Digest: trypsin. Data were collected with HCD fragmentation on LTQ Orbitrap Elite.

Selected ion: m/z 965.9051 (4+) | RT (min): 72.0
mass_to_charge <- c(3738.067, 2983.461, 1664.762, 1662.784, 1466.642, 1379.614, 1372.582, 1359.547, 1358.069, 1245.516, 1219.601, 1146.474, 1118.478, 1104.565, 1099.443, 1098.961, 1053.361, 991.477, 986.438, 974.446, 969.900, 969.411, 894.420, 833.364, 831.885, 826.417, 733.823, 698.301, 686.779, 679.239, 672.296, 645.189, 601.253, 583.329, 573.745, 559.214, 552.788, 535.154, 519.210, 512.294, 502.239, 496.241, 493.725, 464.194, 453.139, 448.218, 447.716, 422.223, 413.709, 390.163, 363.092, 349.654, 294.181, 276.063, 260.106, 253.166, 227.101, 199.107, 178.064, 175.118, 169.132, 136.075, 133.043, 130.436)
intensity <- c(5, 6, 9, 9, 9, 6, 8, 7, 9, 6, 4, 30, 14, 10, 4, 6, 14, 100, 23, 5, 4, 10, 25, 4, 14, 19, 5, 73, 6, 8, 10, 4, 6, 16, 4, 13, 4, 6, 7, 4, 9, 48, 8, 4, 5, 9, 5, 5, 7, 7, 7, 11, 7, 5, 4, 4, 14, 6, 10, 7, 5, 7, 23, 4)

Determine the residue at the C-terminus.
Arginine [R].

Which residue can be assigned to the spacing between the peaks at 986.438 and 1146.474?
The spacing comes out at 160.036. That corresponds to cysteine (C) with carbamidomethylation, residue mass 160.031.

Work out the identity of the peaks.
* 133.043 = Imm-C(cam)
* 136.075 = Imm-Y
* 175.118 = y1
* 199.107 = int(PE-28)
* 227.101 = int(PE)
* 253.166 = b2-17
* 260.106 = int(C(cam)V)
* 276.063 = int(C(cam)D)
* 294.181 = int(PPV)
* 349.654 = y5^2
* 390.163 = int(PEY)
* 413.709 = b7^2
* 447.716 = y7^2
* 453.139 = int(YEC(cam))
* 464.194 = y3
* 493.725 = b8^2
* 496.241 = y8^2
* 512.294 = b4
* 519.210 = int(PEYE)
* 552.788 = y9^2
* 559.214 = int(PVSC(cam)D)
* 573.745 = b9^2
* 583.329 = b5
* 601.253 = y4
* 672.296 = int(PVSC(cam)DL)
* 679.239 = int(PEYEC(cam))
* 686.779 = b11^2
* 698.301 = y5
* 733.823 = y12^2
* 826.417 = b7
* 831.885 = y14^2
* 894.420 = y7
* 969.411 = y16^2
* 974.446 = y8-17
* 986.438 = b8
* 991.477 = y8
* 1098.961 = y18^2
* 1104.565 = y9
* 1118.478 = a9
* 1146.474 = b9
* 1219.601 = y10
* 1358.069 = y22^2
* 1372.582 = b11
* 1379.614 = y11
* 1466.642 = y12
* 1662.784 = y14

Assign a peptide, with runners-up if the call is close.
LRQNADQC(cam)C(cam)PEYEC(cam)VC(cam)DPVSC(cam)DLPPVPHC(cam)ER (confidence 99%)

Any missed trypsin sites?
1, located after R2.

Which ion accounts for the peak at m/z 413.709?
m/z 413.709 is b7^2: the first 7 residues (LRQNADQ), charge 2+.

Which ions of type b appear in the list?
b4, b5, b7, b8, b9 and b11.